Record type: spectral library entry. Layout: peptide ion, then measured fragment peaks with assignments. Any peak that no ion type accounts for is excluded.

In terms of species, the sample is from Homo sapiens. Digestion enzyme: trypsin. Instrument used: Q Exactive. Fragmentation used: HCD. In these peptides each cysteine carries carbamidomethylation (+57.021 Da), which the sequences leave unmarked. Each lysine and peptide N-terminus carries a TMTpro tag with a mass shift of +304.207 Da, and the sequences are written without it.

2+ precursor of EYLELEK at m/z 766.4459
pic 136.076 / 922 (Y immonium), pic 243.134 / 514 (int. LE), pic 249.160 / 516 (int. YL-CO),
pic 277.154 / 696 (int. YL), pic 305.214 / 3865 (whole tag), pic 406.198 / 958 (int. YLE),
pic 406.262 / 2518 (a1), pic 434.257 / 10000 (b1), pic 451.320 / 6205 (y1),
pic 569.325 / 2179 (a2), pic 580.362 / 3502 (y2), pic 597.320 / 6443 (b2),
pic 682.409 / 1808 (a3), pic 693.446 / 3495 (y3), pic 710.404 / 5379 (b3),
pic 804.479 / 677 (y4-H2O), pic 811.452 / 1626 (a4), pic 822.489 / 2217 (y4),
pic 839.446 / 8324 (b4), pic 924.535 / 604 (a5), pic 935.575 / 1221 (y5),
pic 952.531 / 2377 (b5), pic 1053.578 / 574 (a6), pic 1081.573 / 2514 (b6),
pic 1098.635 / 1485 (y6)
ID confidence: high

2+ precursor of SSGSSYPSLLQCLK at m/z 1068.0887
pic 136.076 / 1619 (Y immonium), pic 280.166 / 1167 (int. PSL-H2O), pic 298.176 / 1519 (int. PSL),
pic 305.215 / 3596 (whole tag), pic 364.252 / 1097 (a1), pic 392.247 / 4353 (b1),
pic 411.261 / 1247 (int. PSLL), pic 451.320 / 9114 (y1), pic 479.280 / 1886 (b2),
pic 536.301 / 1797 (b3), pic 539.320 / 1163 (int. PSLLQ), pic 564.405 / 4145 (y2),
pic 595.338 / 1220 (a4), pic 623.333 / 3806 (b4), pic 682.371 / 2113 (a5),
pic 692.355 / 2392 (b5-H2O), pic 710.365 / 8044 (b5), pic 724.436 / 6015 (y3),
pic 835.469 / 1696 (y4-NH3), pic 845.434 / 5434 (a6), pic 852.494 / 3988 (y4),
pic 855.418 / 3240 (b6-H2O), pic 873.429 / 10000 (b6), pic 965.579 / 3436 (y5),
pic 1039.504 / 1269 (b8-H2O), pic 1057.515 / 2786 (b8), pic 1078.663 / 1107 (y6),
pic 1142.604 / 1380 (a9), pic 1152.589 / 1324 (b9-H2O), pic 1170.599 / 2452 (b9),
pic 1262.748 / 5524 (y8), pic 1283.682 / 2450 (b10), pic 1411.743 / 982 (b11)
ID confidence: high

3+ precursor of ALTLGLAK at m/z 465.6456
pic 143.118 / 3232 (int. LG-CO), pic 171.113 / 1279 (int. LG), pic 305.214 / 2153 (whole tag),
pic 348.256 / 1360 (a1), pic 376.251 / 6680 (b1), pic 451.320 / 10000 (y1),
pic 461.341 / 690 (a2), pic 489.335 / 5972 (b2), pic 505.330 / 1797 (y2-NH3),
pic 522.357 / 9053 (y2), pic 562.388 / 991 (a3), pic 572.372 / 5850 (b3-H2O),
pic 590.383 / 9668 (b3), pic 635.440 / 573 (y3), pic 675.474 / 483 (a4),
pic 685.457 / 690 (b4-H2O), pic 692.462 / 1128 (y4), pic 703.467 / 1321 (b4),
pic 760.488 / 6279 (b5)
ID confidence: high